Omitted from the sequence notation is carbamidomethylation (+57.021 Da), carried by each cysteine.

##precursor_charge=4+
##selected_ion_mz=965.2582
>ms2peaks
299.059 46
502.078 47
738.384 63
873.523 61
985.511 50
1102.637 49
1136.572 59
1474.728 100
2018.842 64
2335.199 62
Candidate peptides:
  AFPSGMEQVPGKYRDLGQPVIIPGSMGTASWILLGGK, 0.60
Precursor neutral mass: 3857.004 Da
Fragment matches: 873.523 y8, 1102.637 y11

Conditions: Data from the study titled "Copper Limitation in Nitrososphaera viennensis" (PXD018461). The sample originates from Nitrososphaera viennensis EN76. The sample: strain: EN76; material: cells; treatment: copper limitation (TETA chelator); time: 13 days; extract: TRIzol protein extract. Enzyme: trypsin. For these measurements the instrument was Q Exactive Plus. Charge deconvolution was applied to those fragments whose charge was readable.